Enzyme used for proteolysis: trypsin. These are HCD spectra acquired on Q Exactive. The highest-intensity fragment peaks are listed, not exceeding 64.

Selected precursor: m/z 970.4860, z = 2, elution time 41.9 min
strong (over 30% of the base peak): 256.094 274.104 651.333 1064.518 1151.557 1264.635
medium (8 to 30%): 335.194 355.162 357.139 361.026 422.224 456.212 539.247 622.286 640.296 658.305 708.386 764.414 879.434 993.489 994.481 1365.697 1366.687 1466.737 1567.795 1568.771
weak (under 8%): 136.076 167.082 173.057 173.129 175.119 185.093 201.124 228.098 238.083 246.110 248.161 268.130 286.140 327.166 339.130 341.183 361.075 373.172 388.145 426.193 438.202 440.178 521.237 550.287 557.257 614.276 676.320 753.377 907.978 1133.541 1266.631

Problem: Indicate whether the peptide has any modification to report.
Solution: Modifications to report: none.

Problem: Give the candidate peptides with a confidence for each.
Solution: DGTVTTTISANDITQSSTK
Estimated probability: 0.99
Other contenders: none

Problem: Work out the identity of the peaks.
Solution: 173.057: b2, 173.129: int TV-CO, 201.124: int TV, 246.110: a3, 248.161: y2, 256.094: b3-H2O, 274.104: b3, 335.194: y3, 355.162: b4-H2O, 373.172: b4, 388.145: int SAND, 422.224: y4, 456.212: b5-H2O, 550.287: y5, 557.257: b6-H2O, 651.333: y6, 658.305: b7-H2O, 676.320: b7, 764.414: y7, 879.434: y8, 993.489: y9, 1064.518: y10, 1133.541: y11-H2O, 1151.557: y11, 1264.635: y12, 1365.697: y13, 1466.737: y14, 1567.795: y15

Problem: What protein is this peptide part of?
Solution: Protein DD3-3 (DD3-3, Q58A42), residues 112 to 130.

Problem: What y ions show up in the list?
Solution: y2, y3, y4, y5, y6, y7, y8, y9, y10, y11, y12, y13, y14 and y15.

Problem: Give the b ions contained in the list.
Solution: b2, b3, b4 and b7.